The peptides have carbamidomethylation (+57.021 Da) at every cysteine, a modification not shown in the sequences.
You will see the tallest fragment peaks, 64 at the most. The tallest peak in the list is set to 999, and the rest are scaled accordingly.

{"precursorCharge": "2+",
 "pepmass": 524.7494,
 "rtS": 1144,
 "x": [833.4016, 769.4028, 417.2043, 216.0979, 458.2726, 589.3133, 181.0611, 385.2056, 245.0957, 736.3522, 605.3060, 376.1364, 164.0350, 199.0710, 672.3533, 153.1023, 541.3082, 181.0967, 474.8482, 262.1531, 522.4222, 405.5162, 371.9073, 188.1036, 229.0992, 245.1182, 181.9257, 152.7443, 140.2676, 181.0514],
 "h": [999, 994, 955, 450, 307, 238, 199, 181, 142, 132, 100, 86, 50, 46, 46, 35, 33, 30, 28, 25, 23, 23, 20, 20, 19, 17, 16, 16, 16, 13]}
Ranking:
#1 SQPM[+15.9949]MPVSR 0.70
#2 SQPMM[+15.9949]PVSR 0.30
These differ only in where the modification sits.
Source protein: Plasmalemma vesicle-associated protein (PLVAP, Q9BX97) | Location: 394-402 | Observed mass: 1047.484 Da
Fragment ions (first sequence):
  833.4016 y7
  769.4028 y7-CH4SO
  417.2043 y7²⁺
  216.0979 b2
  458.2726 y4
  589.3133 y5
  385.2056 y7-CH4SO²⁺
  245.0957 PM[+15.9949] internal
  736.3522 y6
  376.1364 PM[+15.9949]M internal
  199.0710 b2-NH3
  672.3533 y6-CH4SO
  262.1531 y2
  188.1036 a2
  229.0992 MP internal

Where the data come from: Sample origin: Homo sapiens. The peptides come from proteins digested with trypsin. MS/MS fragmentation: HCD.